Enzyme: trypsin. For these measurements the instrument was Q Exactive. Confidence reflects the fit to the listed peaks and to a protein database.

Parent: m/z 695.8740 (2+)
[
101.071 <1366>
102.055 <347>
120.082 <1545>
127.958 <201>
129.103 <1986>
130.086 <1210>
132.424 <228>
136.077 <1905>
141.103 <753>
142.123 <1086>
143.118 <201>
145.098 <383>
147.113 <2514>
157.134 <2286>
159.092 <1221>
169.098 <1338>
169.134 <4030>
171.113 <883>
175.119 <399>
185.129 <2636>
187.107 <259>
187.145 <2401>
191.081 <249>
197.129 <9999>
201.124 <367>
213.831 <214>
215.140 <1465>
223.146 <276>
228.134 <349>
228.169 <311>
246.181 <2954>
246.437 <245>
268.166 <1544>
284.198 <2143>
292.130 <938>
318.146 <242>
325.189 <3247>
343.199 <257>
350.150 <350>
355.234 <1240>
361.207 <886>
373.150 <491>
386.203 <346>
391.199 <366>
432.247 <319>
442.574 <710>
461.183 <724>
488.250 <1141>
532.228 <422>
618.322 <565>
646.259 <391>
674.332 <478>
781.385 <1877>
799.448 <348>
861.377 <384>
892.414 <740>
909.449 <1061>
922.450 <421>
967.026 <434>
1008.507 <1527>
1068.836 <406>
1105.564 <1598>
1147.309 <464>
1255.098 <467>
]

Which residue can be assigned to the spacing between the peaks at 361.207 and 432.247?
The observed gap, 71.040, agrees with the residue mass of alanine (A), 71.037.

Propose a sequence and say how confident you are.
1) ITAPVQYWADVK 0.99

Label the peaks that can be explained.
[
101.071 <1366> imm. Q
102.055 <347> none
120.082 <1545> none
127.958 <201> none
129.103 <1986> y1-18
130.086 <1210> y1-17
132.424 <228> none
136.077 <1905> imm. Y
141.103 <753> internal AP-28
142.123 <1086> none
143.118 <201> none
145.098 <383> none
147.113 <2514> y1
157.134 <2286> none
159.092 <1221> imm. W
169.098 <1338> internal AP
169.134 <4030> none
171.113 <883> none
175.119 <399> none
185.129 <2636> none
187.107 <259> none
187.145 <2401> a2
191.081 <249> none
197.129 <9999> b2-18
201.124 <367> none
213.831 <214> none
215.140 <1465> b2
223.146 <276> none
228.134 <349> internal VQ
228.169 <311> y2-18
246.181 <2954> y2
246.437 <245> none
268.166 <1544> b3-18
284.198 <2143> none
292.130 <938> internal QY
318.146 <242> none
325.189 <3247> internal PVQ
343.199 <257> y3-18
350.150 <350> internal YW
355.234 <1240> none
361.207 <886> y3
373.150 <491> internal WAD
386.203 <346> none
391.199 <366> y6^2
432.247 <319> y4
442.574 <710> none
461.183 <724> none
488.250 <1141> internal PVQY
532.228 <422> none
618.322 <565> y5
646.259 <391> none
674.332 <478> internal PVQYW
781.385 <1877> y6
799.448 <348> none
861.377 <384> none
892.414 <740> y7-17
909.449 <1061> y7
922.450 <421> none
967.026 <434> none
1008.507 <1527> y8
1068.836 <406> none
1105.564 <1598> y9
1147.309 <464> none
1255.098 <467> none
]

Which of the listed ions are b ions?
b2.